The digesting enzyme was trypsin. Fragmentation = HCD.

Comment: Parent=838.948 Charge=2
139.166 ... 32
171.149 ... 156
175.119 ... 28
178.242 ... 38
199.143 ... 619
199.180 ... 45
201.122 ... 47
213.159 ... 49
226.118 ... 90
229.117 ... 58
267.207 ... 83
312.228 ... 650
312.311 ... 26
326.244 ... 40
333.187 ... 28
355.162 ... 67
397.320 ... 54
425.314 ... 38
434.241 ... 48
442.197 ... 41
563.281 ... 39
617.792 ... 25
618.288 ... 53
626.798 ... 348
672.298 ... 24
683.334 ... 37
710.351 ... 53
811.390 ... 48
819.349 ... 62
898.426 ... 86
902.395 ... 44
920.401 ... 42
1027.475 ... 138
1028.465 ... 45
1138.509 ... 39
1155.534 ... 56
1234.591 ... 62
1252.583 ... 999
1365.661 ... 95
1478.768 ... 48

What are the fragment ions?
171.149 (a2); 199.143 (b2); 213.159 (int VL); 226.118 (int PQ); 312.228 (b3); 326.244 (int VLL); 333.187 (y2); 355.162 (int PQE); 397.320 (a4); 425.314 (b4); 434.241 (y3); 563.281 (y4); 617.792 (y10-H2O++); 618.288 (y10-NH3++); 626.798 (y10++); 683.334 (y11++); 710.351 (y5); 811.390 (y6); 898.426 (y7); 1027.475 (y8); 1138.509 (y9-NH3); 1155.534 (y9); 1234.591 (y10-H2O); 1252.583 (y10); 1365.661 (y11); 1478.768 (y12)

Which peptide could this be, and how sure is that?
VVLLPQESTFETWK
Chance of being right: 99%